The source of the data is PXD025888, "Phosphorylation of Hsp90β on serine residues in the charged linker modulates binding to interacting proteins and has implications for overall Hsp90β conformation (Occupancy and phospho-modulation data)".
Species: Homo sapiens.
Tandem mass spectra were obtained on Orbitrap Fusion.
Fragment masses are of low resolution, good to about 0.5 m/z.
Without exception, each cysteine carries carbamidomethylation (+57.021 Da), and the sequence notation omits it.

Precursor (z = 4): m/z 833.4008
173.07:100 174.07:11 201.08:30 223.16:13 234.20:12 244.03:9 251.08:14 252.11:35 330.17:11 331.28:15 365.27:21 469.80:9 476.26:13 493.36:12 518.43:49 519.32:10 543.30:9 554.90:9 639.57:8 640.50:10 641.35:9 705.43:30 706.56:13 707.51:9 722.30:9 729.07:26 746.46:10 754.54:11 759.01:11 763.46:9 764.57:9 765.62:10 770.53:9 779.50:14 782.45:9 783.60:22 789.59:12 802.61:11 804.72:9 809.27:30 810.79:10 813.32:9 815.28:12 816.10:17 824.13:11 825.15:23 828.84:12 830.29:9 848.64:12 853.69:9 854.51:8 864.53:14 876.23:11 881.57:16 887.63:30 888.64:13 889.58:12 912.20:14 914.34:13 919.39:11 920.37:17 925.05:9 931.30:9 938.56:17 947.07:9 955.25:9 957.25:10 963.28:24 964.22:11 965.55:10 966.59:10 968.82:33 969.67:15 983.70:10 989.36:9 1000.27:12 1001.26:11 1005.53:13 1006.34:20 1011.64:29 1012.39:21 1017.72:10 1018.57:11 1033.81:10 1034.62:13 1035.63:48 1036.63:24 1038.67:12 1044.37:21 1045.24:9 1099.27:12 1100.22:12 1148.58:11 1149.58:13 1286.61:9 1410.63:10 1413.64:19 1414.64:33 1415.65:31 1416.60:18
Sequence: SLENETLNK[Label:13C(6)15N(2)]EEDCHS[Phospho]PTSK[Label:13C(6)15N(2)]PPK[Label:13C(6)15N(2)]PDQPLK[Label:13C(6)15N(2)] (strong)
Modified residues: a heavy SILAC label on K9, phosphorylation on S15, a heavy SILAC label on K19, a heavy SILAC label on K22 and a heavy SILAC label on K28 | Theoretical neutral mass: 3329.5792 Da | Precursor mass error: -1.5 ppm | Intensity explained: 33% | Protein: Eukaryotic translation initiation factor 4B (EIF4B, P23588) | Location: 445-472 | Measured neutral mass: 3329.574 Da | Order not shown by the fragments: S1-L2, N4-D12, C13-K19, P21-K22, P23-D24, P26-K28
Marked peaks:
173.07,a2
201.08,b2
330.17,b3
365.27,y3
476.26,y4-NH3
493.36,y4
518.43,y9++
705.43,y6
706.56,y6 13C
809.27,precursor-H3PO4++++
887.63,y23-H3PO4+++
912.20,y16-H3PO4++
938.56,y8
968.82,y25-H3PO4+++
1018.57,y17++ or y9-NH3
1035.63,y9
1036.63,y9 13C
1149.58,b10-NH3
1410.63,b12